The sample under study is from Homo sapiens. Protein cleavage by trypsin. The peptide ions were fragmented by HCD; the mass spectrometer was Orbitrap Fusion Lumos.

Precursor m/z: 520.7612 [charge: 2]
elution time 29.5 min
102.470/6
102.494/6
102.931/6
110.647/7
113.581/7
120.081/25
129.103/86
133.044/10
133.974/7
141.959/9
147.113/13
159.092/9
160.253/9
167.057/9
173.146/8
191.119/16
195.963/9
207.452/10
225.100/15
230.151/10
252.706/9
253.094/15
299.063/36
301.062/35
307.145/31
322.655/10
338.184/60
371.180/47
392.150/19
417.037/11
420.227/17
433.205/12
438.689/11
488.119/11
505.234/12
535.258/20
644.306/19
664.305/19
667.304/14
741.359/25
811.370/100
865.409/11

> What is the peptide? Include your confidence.
TKFEN[Deamidated]LC[Carbamidomethyl]K
P(correct): 99%

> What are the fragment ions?
147.113 [y1], 307.145 [y2], 420.227 [y3], 535.258 [y4], 664.305 [y5], 811.370 [y6], 230.151 [b2], 129.103 [y1-H2O], 392.150 [int. FEN[Deamidated]], 505.234 [int. FEN[Deamidated]L], 120.081 [imm. F], 133.044 [imm. C(cam)]

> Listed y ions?
y1, y2, y3, y4, y5 and y6.

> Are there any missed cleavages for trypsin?
1: after K2.

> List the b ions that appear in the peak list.
b2.

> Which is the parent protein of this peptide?
Putative heat shock protein HSP 90-alpha A5 (HSP90AA5P, Q58FG0), residues 251 to 258 (other genes whose proteins hold it: 1).